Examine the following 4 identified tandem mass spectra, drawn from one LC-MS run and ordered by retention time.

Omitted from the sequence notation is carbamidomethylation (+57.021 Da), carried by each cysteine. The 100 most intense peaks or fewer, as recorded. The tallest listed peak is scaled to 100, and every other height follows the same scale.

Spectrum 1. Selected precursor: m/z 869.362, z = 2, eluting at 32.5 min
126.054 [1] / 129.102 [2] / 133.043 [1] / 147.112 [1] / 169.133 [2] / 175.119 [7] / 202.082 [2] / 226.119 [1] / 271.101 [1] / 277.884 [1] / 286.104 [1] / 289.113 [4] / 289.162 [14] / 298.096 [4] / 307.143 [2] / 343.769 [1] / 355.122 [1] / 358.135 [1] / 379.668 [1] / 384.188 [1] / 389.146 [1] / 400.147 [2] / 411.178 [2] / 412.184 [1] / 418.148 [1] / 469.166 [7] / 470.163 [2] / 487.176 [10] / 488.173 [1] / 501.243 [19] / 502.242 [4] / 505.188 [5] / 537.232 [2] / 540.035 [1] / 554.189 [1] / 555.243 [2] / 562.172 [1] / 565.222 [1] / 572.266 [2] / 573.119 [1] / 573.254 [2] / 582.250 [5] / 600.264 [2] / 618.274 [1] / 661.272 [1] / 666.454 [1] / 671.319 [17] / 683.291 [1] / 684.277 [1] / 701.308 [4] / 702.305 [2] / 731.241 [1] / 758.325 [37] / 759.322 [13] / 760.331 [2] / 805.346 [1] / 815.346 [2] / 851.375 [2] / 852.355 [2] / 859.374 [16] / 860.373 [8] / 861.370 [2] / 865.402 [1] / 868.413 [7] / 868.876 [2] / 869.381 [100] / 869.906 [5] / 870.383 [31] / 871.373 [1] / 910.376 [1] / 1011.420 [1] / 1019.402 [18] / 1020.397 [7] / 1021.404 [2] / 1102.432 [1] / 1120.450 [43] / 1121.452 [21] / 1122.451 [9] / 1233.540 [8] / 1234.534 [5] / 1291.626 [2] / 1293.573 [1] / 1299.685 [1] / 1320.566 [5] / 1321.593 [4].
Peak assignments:
133.043,immonium C(cam)
175.119,y1
202.082,int(SN)
286.104,b3-18
289.113,int(SSN)
289.162,y2
400.147,b4-18
487.176,b5-18
501.243,y4
502.242,y4 M+1
505.188,b5
600.264,b6-18
618.274,b6
661.272,y5
701.308,b7-18
702.305,b7-18 M+1
758.325,y6
759.322,y6 M+1
760.331,y6 M+2
859.374,y7
860.373,y7 M+1
861.370,y7 M+2
1019.402,y8
1020.397,y8 M+1
1021.404,y8 M+2
1102.432,y9-18
1120.450,y9
1121.452,y9 M+1
1122.451,y9 M+2
1233.540,y10
1234.534,y10 M+1
1320.566,y11
Top hit: ESSNSITCTPCPDNR (99%)

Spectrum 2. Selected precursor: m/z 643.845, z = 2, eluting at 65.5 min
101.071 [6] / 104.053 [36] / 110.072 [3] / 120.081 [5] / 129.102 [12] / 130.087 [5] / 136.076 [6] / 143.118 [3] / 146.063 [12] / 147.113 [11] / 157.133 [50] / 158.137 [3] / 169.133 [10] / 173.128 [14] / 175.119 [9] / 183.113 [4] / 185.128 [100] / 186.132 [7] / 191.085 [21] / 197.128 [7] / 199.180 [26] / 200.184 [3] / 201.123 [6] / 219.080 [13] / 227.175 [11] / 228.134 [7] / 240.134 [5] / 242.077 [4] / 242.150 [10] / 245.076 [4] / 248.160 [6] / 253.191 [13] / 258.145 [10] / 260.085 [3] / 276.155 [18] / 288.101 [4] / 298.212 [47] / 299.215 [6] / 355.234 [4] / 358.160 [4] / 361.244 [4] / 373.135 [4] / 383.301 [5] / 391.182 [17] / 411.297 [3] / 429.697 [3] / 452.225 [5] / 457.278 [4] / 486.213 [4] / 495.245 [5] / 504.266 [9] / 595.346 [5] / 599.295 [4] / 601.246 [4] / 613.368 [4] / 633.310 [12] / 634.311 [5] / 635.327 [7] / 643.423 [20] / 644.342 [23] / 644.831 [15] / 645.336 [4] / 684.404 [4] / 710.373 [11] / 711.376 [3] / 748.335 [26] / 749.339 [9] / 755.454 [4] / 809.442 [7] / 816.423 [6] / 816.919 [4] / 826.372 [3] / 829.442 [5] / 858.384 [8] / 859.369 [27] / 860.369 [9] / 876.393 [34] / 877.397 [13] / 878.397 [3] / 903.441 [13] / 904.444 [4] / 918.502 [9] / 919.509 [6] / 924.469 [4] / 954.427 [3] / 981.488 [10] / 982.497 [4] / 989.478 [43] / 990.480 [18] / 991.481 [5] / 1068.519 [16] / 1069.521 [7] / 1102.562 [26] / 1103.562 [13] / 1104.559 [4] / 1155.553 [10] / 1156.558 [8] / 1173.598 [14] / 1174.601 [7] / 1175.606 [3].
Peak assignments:
101.071,immonium Q
129.102,y1-18
130.087,y1-17
147.113,y1
157.133,a2
158.137,a2 M+1
185.128,b2
186.132,b2 M+1
199.180,int(LL-28)
200.184,int(LL-28) M+1
227.175,int(LL)
242.150,int(LQ)
245.076,int(DE)
258.145,y2-18
276.155,y2
298.212,b3
299.215,b3 M+1
355.234,int(LLQ)
358.160,int(DEI)
373.135,int(QDE)
383.301,a4
391.182,y3
411.297,b4
429.697,y7-18^2
495.245,y8^2
504.266,y4
633.310,y5
634.311,y5 M+1
635.327,parent-17^2
748.335,y6
749.339,y6 M+1
858.384,y7-18
859.369,y7-17
860.369,y7-17 M+1
876.393,y7
877.397,y7 M+1
878.397,y7 M+2
989.478,y8
990.480,y8 M+1
991.481,y8 M+2
1102.562,y9
1103.562,y9 M+1
1104.559,y9 M+2
1173.598,y10
1174.601,y10 M+1
1175.606,y10 M+2
Top hit: IALLQDEIDEK (99%)

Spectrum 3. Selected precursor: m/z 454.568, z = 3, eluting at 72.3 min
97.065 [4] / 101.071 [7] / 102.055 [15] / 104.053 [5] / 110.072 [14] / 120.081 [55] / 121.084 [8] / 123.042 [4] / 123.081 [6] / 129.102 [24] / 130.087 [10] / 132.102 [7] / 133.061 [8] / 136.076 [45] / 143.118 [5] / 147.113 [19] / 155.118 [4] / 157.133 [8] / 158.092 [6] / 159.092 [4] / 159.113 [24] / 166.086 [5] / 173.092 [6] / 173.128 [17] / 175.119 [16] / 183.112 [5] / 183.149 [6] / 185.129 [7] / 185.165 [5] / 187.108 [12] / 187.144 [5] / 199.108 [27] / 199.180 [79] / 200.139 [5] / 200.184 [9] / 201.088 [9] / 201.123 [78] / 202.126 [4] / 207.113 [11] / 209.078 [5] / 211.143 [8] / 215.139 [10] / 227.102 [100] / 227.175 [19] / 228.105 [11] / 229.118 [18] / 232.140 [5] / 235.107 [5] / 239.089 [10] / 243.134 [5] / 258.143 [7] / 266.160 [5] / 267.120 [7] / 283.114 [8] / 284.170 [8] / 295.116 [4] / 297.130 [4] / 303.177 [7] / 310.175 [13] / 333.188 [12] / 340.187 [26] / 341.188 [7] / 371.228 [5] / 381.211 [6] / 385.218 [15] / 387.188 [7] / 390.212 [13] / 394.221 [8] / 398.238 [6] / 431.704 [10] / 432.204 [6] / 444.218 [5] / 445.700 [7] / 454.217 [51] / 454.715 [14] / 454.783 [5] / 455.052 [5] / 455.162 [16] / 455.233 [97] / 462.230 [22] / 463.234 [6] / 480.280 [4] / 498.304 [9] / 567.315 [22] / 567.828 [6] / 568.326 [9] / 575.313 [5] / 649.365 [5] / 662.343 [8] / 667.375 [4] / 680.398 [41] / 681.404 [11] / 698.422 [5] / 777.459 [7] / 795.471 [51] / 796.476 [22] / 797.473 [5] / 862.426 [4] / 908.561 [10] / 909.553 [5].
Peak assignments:
102.055,immonium E
158.092,y1-17
159.113,a2
175.119,y1
187.108,b2
232.140,y2
333.188,y3
387.188,b4
444.218,y4-18
462.230,y4
463.234,y4 M+1
575.313,y5
662.343,y6
862.426,y8
Top hit: SVEAIAESIETGR (90%)

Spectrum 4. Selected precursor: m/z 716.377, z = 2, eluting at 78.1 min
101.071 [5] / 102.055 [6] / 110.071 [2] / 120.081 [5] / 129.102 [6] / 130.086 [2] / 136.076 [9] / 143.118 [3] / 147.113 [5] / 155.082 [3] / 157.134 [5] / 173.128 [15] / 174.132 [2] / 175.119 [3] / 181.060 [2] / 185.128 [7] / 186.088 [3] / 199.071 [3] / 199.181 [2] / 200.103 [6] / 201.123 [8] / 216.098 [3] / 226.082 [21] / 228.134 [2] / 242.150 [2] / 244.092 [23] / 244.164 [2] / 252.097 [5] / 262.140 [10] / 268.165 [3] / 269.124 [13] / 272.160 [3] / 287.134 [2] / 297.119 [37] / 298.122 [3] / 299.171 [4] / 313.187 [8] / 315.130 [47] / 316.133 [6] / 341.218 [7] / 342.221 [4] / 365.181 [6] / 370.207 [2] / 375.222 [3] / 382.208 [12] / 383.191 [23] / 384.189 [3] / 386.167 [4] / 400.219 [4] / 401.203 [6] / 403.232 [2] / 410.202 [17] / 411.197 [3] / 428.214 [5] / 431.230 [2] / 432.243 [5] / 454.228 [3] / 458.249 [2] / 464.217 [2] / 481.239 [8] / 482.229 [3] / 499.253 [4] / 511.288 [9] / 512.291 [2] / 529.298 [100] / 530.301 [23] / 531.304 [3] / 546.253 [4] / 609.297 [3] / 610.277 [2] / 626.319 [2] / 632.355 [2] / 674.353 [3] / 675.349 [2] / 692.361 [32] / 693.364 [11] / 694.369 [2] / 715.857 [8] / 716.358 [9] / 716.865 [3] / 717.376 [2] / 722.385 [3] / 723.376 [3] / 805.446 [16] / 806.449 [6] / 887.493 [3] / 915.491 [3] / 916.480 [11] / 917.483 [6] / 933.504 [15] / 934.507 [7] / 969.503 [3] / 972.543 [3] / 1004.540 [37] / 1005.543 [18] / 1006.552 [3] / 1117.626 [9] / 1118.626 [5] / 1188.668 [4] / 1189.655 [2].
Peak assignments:
101.071,immonium Q
102.055,a1
129.102,y1-18
130.086,y1-17
136.076,immonium Y
147.113,y1
155.082,int(PG)
157.134,int(AL-28)
185.128,int(AL)
186.088,int(NA)
200.103,int(AQ)
216.098,a2
226.082,b2-18
242.150,int(QL)
244.092,b2
262.140,y2
268.165,int(PGL)
287.134,a3
297.119,b3-18
298.122,b3-18 M+1
299.171,int(NAL)
313.187,int(LAQ)
315.130,b3
316.133,b3 M+1
370.207,int(NALA)
375.222,y3
383.191,int(PGLD)
400.219,a4
410.202,b4-18
428.214,b4
431.230,int(LYPG)
432.243,y4
458.249,y8-18^2
481.239,b5-18
482.229,b5-17
499.253,b5
511.288,y5-18
512.291,y5-18 M+1
529.298,y5
530.301,y5 M+1
531.304,y5 M+2
609.297,b6-18
610.277,b6-17
674.353,y6-18
692.361,y6
693.364,y6 M+1
694.369,y6 M+2
722.385,b7-18
805.446,y7
806.449,y7 M+1
915.491,y8-18
916.480,y8-17
917.483,y8-17 M+1
933.504,y8
934.507,y8 M+1
1004.540,y9
1005.543,y9 M+1
1006.552,y9 M+2
1117.626,y10
1118.626,y10 M+1
1188.668,y11
Top hit: ENALAQLYPGLDK (99%)

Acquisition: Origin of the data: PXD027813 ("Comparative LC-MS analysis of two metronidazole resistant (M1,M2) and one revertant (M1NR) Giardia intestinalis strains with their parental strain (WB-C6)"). Sample source (organism): Giardia lamblia ATCC 50803. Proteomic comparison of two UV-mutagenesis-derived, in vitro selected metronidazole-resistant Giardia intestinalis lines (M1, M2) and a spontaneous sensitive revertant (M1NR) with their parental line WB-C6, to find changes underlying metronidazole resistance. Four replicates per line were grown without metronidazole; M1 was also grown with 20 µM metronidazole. Trophozoites grown to 80% confluence in TYI-S-33, PBS-washed pellets lysed in octyl glucopyranoside/6 M urea, reduced, alkylated, on-filter trypsin digest; label-free 150 min C18 reversed-phase gradient on Q Exactive Plus Orbitrap. Conditions of this sample: material: trophozoite cells; medium: TYI-S-33; strain: WB-C6; genotype: parental, metronidazole sensitive. The enzyme used for digestion was trypsin. Which instrument and fragmentation? Q Exactive Plus and HCD.